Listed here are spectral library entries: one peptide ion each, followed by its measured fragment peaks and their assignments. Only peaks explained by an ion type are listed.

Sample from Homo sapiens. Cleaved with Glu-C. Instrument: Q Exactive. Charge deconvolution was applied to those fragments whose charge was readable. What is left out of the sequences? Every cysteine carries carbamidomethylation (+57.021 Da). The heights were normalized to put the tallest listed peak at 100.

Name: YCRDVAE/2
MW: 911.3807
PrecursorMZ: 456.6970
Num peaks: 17
72.08 33 imm(V)
84.04 24 imm(E-H2O)
102.06 33 imm(E)
130.05 29 y(1)-H2O
136.08 80 imm(Y)
148.06 100 y(1)
201.09 6 y(2)-H2O
219.10 25 y(2)
432.17 3 internal-CRD
531.23 3 internal-CRDV
589.29 7 y(5)
595.23 70 b(4)
666.30 64 a(5)
694.30 24 b(5)
737.34 28 a(6)
749.32 12 y(6)
765.33 10 b(6)
Confidence in the match: almost certain

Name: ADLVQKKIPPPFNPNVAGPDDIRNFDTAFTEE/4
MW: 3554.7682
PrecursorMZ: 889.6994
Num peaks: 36
259.09 68 y(2)-H2O
277.10 20 y(2)
300.16 24 b(3)
311.17 9 internal-PNV
360.14 8 y(3)-H2O
371.23 6 a(4)
378.15 26 y(3)
399.22 15 b(4)
507.21 7 y(4)-H2O
525.22 8 y(4)
527.28 7 b(5)
553.28 20 internal-PPPFN
783.47 16 b(7)
878.55 15 b(8)-H2O
896.56 85 b(8)
993.61 12 b(9)
1090.66 8 b(10)
1273.58 21 y(23)-NH3++
1334.78 19 b(12)
1431.81 17 b(13)-NH3
1448.83 100 b(13)
1642.90 7 b(15)-NH3
1659.92 56 b(15)
1730.99 21 a(16)
1741.97 13 b(16)-NH3
1758.99 58 b(16)
1830.03 45 b(17)
1887.05 19 b(18)
2214.16 14 b(21)
2859.48 28 b(26)
2942.52 33 b(27)-H2O
2960.53 47 b(27)
3013.55 37 b(28)-H2O
3031.56 72 b(28)
3178.63 10 b(29)
3261.68 7 b(30)-H2O
Confidence in the match: almost certain